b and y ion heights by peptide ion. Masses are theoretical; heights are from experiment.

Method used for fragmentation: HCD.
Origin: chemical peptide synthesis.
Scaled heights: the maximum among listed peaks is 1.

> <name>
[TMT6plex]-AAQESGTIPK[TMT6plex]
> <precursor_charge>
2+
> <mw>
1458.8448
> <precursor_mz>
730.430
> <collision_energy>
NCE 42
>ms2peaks
301.207;0.24(b(1)) 372.244;0.20(b(2)) 376.276;0.19(y(1)) 473.328;1.00(y(2)) 500.303;0.15(b(3)) 586.413;0.04(y(3)) 629.346;0.16(b(4)) 716.378;0.08(b(5))
773.399;0.12(b(6)) 874.447;0.27(b(7)) 960.556;0.06(y(7)) 987.531;0.11(b(8))

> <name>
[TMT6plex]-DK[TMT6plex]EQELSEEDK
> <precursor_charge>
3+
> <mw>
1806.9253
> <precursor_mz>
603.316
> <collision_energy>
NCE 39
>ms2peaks
147.113;0.39(y(1)) 262.140;0.52(y(2)) 345.197;0.15(b(1)) 351.731;0.06(b(2)^2+) 391.182;0.07(y(3)) 416.252;0.17(b(3)^2+) 480.282;0.23(b(4)^2+) 544.803;1.00(b(5)^2+)
601.345;0.56(b(6)^2+) 607.257;0.07(y(5)) 644.861;0.52(b(7)^2+) 709.382;0.57(b(8)^2+) 720.341;0.04(y(6)) 773.904;0.34(b(9)^2+) 831.417;0.49(b(10)^2+)

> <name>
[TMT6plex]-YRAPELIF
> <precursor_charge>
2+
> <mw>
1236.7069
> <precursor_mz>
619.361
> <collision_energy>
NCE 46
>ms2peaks
166.086;0.16(y(1)) 279.170;0.05(y(2)) 359.216;0.11(b(4)^2+) 392.254;0.02(y(3)) 393.234;0.26(b(1)) 423.248;0.07(y(7)^2+) 423.737;1.00(b(5)^2+) 480.279;0.09(b(6)^2+)
549.335;0.20(b(2)) 620.372;0.05(b(3)) 717.424;0.04(b(4)) 845.488;0.04(y(7)) 846.467;0.46(b(5)) 959.551;0.04(b(6))

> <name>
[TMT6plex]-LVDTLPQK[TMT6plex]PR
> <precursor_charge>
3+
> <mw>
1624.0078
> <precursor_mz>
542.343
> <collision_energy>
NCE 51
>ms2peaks
175.119;0.44(y(1)) 272.172;0.23(y(2)) 343.254;0.51(b(1)) 427.774;0.07(y(5)^2+) 442.323;0.26(b(2)) 557.350;1.00(b(3)) 629.430;0.02(y(3)) 658.397;0.21(b(4))
757.488;0.01(y(4)) 771.481;0.04(b(5)) 854.541;0.16(y(5)) 868.534;0.01(b(6)) 967.625;0.01(y(6)) 1068.673;0.03(y(7)) 1183.700;0.02(y(8))

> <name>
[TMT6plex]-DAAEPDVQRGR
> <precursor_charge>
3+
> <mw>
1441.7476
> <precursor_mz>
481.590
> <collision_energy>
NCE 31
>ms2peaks
175.119;0.05(y(1)) 232.140;0.04(y(2)) 258.654;0.02(y(4)^2+) 308.188;1.00(y(5)^2+) 345.197;0.07(b(1)) 365.701;0.02(y(6)^2+) 388.242;0.03(y(3)) 414.228;0.91(y(7)^2+)
416.234;0.12(b(2)) 478.749;0.02(y(8)^2+) 487.271;0.39(b(3)) 514.268;0.03(y(9)^2+) 516.300;0.03(y(4)) 549.786;0.26(y(10)^2+) 606.315;0.04(b(9)^2+) 615.369;0.03(y(5))
616.314;0.76(b(4)) 634.825;0.04(b(10)^2+) 713.367;0.13(b(5)) 730.395;0.03(y(6)) 827.448;0.05(y(7)) 828.394;0.46(b(6)) 927.462;0.02(b(7))

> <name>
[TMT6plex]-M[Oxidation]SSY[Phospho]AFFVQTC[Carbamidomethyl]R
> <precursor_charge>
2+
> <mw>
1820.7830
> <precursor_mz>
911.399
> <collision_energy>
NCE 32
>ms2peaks
175.119;1.00(y(1)) 335.150;0.37(y(2)) 377.206;0.70(b(1)) 436.197;0.51(y(3)) 464.238;0.18(b(2)) 551.270;0.07(b(3)) 564.256;0.91(y(4)) 663.324;0.56(y(5))
810.393;0.40(y(6)) 865.336;0.24(b(5)) 957.461;0.30(y(7)) 1012.405;0.28(b(6)) 1028.498;0.26(y(8)) 1159.473;0.24(b(7)) 1258.542;0.27(b(8)) 1271.528;0.17(y(9))
1358.560;0.42(y(10)) 1445.592;0.57(y(11))

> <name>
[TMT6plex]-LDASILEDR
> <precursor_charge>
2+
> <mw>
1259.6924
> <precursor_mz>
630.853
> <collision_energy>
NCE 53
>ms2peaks
175.119;1.00(y(1)) 290.146;0.39(y(2)) 343.254;0.16(b(1)) 419.188;0.04(y(3)) 458.281;0.64(b(2)) 529.318;0.39(b(3)) 532.273;0.04(y(4)) 616.350;0.55(b(4))
645.357;0.02(y(5)) 729.434;0.06(b(5)) 732.389;0.02(y(6)) 803.426;0.08(y(7)) 918.453;0.02(y(8))

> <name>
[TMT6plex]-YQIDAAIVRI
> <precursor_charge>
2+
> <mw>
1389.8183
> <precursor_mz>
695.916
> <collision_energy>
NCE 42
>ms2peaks
132.102;0.02(y(1)) 288.203;0.13(y(2)) 387.271;0.14(y(3)) 393.234;0.61(b(1)) 500.355;0.05(y(4)) 521.292;0.66(b(2)) 571.393;0.06(y(5)) 630.369;0.08(b(9)^2+)
634.376;0.16(b(3)) 642.430;1.00(y(6)) 749.403;0.87(b(4)) 757.457;0.20(y(7)) 820.440;0.53(b(5)) 870.541;0.08(y(8)) 891.477;0.82(b(6)) 998.599;0.14(y(9))
1004.561;0.21(b(7)) 1103.630;0.07(b(8))